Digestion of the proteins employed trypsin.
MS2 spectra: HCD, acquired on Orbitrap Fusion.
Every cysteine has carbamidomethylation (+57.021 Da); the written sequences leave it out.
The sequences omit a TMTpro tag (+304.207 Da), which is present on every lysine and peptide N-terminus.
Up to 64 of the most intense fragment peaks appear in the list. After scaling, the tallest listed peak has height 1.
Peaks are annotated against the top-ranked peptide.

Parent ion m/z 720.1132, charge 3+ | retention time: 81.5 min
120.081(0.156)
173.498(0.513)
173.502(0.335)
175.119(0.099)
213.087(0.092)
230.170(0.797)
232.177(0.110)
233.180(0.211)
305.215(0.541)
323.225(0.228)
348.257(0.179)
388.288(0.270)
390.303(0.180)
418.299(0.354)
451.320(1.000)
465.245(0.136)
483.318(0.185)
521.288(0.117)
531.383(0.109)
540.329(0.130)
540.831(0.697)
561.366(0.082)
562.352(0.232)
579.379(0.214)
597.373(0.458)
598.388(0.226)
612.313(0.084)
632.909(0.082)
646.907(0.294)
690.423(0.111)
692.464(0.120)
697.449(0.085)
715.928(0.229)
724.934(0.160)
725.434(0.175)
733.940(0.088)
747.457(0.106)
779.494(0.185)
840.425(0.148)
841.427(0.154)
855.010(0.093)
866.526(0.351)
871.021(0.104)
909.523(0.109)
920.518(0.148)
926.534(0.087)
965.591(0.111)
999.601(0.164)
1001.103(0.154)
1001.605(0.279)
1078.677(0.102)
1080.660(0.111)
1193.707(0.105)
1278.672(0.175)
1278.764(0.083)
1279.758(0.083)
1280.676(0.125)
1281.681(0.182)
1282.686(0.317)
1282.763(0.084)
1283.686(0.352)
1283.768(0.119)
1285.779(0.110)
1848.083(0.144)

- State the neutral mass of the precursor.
  2157.318 Da, found by subtracting 1.00728 from the m/z and multiplying the difference by 3.

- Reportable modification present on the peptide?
  None.

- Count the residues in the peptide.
  Length: 11 residues.

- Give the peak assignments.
  451.32 -> y(1)+ +K, 579.38 -> y(2)+ +Q, 692.46 -> y(3)+ +L, 779.49 -> y(4)+ +S, 866.53 -> y(5)+ +S, 965.59 -> y(6)+ +V, 1078.68 -> y(7)+ +I, 1193.71 -> y(8)+ +D, 871.02 -> y(10)++ +KD, 418.30 -> b(1)+ +I, 483.32 -> b(3)++ +KD, 1080.66 -> b(4)+ +D, 540.83 -> b(4)++, 597.37 -> b(5)++ +I, 646.91 -> b(6)++ +V, 690.42 -> b(7)++ +S, 733.94 -> b(8)++ +S, 561.37 -> y(2)-H2O+, 562.35 -> y(2)-NH3+, 724.93 -> b(8)-H2O++, 390.30 -> a(1)+, 305.22 -> intact tag, 725.43 -> b(8)-H2O++ isotope

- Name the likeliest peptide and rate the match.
  1. IKDDIVSSLQK, probability 99%

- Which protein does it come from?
  Protein FAM81A (Fam81a, D4A7T8), residues 51 to 61.

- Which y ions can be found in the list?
  y1, y2, y3, y4, y5, y6, y7, y8 and y10.

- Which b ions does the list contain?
  b1, b3, b4, b5, b6, b7 and b8.

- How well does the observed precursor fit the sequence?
  The m/z calculates to 720.1136, so the error is -0.6 ppm.